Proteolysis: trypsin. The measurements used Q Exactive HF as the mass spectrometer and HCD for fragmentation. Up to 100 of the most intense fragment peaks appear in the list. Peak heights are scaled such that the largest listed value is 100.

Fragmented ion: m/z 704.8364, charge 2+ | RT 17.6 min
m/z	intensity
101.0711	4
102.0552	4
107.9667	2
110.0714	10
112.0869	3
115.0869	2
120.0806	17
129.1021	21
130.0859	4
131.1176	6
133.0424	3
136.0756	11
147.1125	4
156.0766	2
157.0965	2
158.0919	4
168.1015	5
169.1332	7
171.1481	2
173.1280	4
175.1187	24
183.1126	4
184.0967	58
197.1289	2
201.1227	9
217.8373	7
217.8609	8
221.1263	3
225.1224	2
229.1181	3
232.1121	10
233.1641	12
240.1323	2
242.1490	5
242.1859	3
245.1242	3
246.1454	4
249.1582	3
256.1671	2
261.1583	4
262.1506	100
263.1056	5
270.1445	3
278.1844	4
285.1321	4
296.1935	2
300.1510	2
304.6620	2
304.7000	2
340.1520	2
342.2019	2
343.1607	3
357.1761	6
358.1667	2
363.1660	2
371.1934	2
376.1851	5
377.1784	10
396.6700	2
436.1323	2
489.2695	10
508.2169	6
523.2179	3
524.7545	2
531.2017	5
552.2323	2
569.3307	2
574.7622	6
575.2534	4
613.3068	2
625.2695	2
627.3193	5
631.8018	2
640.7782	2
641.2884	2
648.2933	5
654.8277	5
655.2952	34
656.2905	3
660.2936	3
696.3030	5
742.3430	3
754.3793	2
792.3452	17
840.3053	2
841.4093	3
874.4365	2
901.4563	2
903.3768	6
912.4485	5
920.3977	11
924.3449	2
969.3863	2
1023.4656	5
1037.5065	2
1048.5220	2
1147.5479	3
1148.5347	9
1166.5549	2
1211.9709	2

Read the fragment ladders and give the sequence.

With m/z 704.8364 and charge 2+, the precursor has a neutral mass of 1407.658 Da.

Take water plus a proton (19.018) as the start and read the y series from the C-terminus:
y1 175.1187: +156.1009 = R
y2 262.1506: +87.0319 = S
y3 377.1784: +115.0278 = D
y4 508.2169: +131.0385 = M
y5 655.2952: +147.0783 = F
y6 792.3452: +137.0500 = H
y7 920.3977: +128.0525 = Q
From the last y ion to the whole peptide (MH+): 488.27 = a gap of unknown composition

With a proton (1.007) as the starting point, the b ladder from the N-terminus reads:
b2 261.1583: +260.1510 = a gap that fits F + L/I (order open)
b 489.2695: +228.1112 = a gap that fits D + L/I, or E + V, or M + P (order open)
b 754.3793: +265.1098 = a gap that fits H + Q (order open)
b 901.4563: +147.0770 = F

Putting the steps together: [260.1510][228.1112]QHFMDSR. This is not a full sequence.

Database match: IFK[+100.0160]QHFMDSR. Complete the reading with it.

- IF: calculated 260.152, observed 260.1510
- K[+100.0160]: calculated 228.111, observed 228.1112
Whole peptide: calculated 1407.661 Da, measured 1407.658.

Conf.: very high
Peak assignments: 101.07 immonium Q, 110.07 immonium H, 112.09 immonium R-NH3, 120.08 immonium F, 158.09 y1-NH3, 175.12 y1, 233.16 a2, 245.12 y2-NH3, 261.16 b2, 262.15 y2, 285.13 internal HF, 357.18 internal K[+100.0160]Q, 376.19 internal FK[+100.0160], 377.18 y3, 396.67 y6(2+), 489.27 b3, 508.22 y4, 531.20 internal HFMD, 574.76 y8(2+), 648.29 y9(2+), 655.30 y5, 754.38 b5, 792.35 y6, 901.46 b6, 903.38 y7-NH3, 920.40 y7, 1148.53 y8